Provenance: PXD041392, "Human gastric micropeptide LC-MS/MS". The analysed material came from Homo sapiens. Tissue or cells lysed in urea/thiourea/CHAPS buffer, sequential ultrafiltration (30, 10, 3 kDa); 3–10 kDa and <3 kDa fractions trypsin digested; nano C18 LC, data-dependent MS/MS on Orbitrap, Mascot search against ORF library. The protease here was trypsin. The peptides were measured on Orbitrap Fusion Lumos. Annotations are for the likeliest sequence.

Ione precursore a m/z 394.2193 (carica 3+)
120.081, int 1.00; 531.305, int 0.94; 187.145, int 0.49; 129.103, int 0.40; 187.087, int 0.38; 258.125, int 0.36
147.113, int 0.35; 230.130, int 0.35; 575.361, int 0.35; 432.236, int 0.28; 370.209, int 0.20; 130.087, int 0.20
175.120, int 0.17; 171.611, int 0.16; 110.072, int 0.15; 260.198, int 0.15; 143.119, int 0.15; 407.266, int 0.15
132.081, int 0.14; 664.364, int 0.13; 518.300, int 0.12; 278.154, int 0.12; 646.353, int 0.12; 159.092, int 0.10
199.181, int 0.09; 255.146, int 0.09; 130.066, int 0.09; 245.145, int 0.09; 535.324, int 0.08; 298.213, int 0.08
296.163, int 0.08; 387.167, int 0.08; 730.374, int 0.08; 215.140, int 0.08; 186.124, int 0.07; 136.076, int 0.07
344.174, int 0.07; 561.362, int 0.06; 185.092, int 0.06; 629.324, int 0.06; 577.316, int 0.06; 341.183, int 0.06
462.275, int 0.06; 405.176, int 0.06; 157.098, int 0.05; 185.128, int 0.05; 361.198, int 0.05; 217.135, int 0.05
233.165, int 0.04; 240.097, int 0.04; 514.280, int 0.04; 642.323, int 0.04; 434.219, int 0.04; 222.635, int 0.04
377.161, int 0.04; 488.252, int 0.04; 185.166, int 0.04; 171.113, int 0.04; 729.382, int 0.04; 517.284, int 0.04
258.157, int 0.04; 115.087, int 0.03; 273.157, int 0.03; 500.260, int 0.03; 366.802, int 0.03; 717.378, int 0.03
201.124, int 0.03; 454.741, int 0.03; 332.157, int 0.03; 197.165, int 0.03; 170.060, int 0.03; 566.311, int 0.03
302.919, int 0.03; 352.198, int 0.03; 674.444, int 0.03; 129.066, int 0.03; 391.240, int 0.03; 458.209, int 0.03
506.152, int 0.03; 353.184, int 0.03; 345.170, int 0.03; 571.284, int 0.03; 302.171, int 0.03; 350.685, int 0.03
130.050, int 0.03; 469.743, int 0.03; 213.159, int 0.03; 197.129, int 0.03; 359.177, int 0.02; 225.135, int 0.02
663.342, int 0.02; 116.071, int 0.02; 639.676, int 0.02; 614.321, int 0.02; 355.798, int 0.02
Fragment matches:
y1 +K	147.11
y2 +L	260.20
y3 +F	407.27
y4 +Q	535.32
y5 +E	664.36
b2 +GK	186.12
b3 +S	273.16
b4 +P	370.21
b5 +F	517.28
y1-H2O	129.10
y1-NH3	130.09
y4-NH3	518.30
y5-H2O	646.35
b3-H2O	255.15
b4-H2O	352.20
b4-NH3	353.18
FEQ-H2O internal	387.17
FEQ internal	405.18
imm. F	120.08
Candidates:
1) GKSPFEQFLK | secure
Mods: none; Chemical formula: C56H85N13O15; Error: +6.1 ppm; Intensity explained: 33%; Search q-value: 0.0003